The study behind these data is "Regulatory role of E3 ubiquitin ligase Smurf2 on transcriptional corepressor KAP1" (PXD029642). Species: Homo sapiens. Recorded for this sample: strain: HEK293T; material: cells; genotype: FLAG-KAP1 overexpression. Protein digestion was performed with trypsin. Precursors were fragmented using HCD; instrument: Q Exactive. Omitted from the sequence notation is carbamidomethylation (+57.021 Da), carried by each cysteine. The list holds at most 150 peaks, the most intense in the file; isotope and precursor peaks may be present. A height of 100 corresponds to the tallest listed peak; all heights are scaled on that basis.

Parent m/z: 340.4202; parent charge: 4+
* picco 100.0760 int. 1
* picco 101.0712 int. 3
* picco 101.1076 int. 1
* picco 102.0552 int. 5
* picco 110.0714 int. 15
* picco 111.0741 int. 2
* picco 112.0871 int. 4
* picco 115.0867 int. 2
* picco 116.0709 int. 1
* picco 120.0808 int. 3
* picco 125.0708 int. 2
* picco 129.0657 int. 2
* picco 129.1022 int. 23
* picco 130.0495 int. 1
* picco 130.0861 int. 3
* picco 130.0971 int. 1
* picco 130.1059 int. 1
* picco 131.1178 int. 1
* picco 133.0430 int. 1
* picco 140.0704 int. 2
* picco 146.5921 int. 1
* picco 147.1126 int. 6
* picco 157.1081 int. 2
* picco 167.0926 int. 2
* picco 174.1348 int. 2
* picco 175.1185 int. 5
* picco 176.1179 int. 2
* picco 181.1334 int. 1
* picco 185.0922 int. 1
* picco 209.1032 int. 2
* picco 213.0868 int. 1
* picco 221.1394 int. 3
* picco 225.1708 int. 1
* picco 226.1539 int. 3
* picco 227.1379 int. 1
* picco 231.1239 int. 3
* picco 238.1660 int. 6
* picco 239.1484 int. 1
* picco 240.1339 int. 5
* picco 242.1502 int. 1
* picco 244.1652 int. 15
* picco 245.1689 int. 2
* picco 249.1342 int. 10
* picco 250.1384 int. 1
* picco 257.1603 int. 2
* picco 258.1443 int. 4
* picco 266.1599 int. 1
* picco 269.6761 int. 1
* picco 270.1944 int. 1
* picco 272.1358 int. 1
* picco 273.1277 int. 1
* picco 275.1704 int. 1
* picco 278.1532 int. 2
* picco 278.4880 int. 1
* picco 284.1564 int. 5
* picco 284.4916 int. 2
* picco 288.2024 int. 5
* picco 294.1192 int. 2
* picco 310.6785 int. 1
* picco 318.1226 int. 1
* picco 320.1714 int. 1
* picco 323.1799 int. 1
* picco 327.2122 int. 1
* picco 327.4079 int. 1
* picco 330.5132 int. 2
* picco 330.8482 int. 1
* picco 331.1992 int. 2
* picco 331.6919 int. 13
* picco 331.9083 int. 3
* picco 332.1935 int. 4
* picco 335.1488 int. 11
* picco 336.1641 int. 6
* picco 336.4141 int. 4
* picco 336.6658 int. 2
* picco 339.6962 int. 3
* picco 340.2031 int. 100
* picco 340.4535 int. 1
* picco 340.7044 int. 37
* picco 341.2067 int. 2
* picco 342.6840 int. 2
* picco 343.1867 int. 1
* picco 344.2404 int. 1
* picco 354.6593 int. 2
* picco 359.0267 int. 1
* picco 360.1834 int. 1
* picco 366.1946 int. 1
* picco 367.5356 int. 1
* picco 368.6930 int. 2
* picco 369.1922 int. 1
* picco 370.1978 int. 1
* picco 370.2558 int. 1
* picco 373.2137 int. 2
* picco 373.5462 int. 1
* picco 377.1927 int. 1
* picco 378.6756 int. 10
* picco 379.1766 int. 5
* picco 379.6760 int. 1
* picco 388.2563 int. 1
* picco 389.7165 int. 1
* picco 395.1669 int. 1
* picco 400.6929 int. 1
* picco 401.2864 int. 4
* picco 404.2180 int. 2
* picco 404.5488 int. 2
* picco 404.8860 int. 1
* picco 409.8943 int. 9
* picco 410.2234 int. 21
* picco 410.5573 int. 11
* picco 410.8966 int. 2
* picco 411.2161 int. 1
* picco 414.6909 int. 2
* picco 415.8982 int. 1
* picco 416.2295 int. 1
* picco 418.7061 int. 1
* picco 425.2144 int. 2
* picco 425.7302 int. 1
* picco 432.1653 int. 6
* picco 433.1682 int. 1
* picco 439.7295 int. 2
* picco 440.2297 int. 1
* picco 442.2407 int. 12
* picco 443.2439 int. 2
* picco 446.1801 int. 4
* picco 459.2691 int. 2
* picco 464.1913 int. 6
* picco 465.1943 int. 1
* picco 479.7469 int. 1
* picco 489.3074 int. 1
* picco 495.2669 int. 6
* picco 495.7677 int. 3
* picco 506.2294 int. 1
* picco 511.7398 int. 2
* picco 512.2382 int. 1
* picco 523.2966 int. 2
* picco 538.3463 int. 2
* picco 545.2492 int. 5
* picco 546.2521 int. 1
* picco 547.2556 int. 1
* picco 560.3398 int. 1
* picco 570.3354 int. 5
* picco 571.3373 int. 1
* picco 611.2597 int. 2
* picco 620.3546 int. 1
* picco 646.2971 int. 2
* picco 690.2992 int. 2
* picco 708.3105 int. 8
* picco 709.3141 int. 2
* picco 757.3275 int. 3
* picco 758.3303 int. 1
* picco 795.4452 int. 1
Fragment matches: 110.0714 imm(H); 335.1488 y2; 249.1342 b2-NH3; 708.3105 y5; 336.1641 precursor-NH3 4+; 238.1660 a2; 464.1913 y3; 102.0552 imm(E); 175.1185 y1; 336.4141 precursor-NH3 4+ 13C; 446.1801 y3-H2O; 112.0871 imm(R-NH3); 120.0808 imm(F); 157.1081 y1-H2O; 709.3141 y5 13C; 611.2597 y4; 111.0741 imm(H) 13C; 511.7398 y8 2+; 336.6658 precursor-NH3 4+ 13C2; 439.7295 b8-NH3 2+; 125.0708 b2-NH3 2+; 354.6593 y5 2+; 690.2992 y5-H2O; 506.2294 b5-NH3; 440.2297 b8-NH3 2+ 13C; 318.1226 y2-NH3; 418.7061 y6 2+; 320.1714 b3-NH3; 133.0430 imm(C(cam)); 250.1384 b2-NH3 13C; 377.1927 b4-NH3; 101.1076 a1; 266.1599 b2; 395.1669 int HAGE; 465.1943 y3 13C; 366.1946 b7-NH3 2+; 512.2382 y8 2+ 13C
Best match: KHAGEKPFECR
Chance of being right: 99%
Alternative assignments: nothing close
Precursor mass error: -3.2 ppm; Intensity explained: 21%; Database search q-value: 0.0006; Source protein: Zinc finger protein 8 (ZNF8, P17098); Residues: 418-428; Precursor neutral mass: 1357.652 Da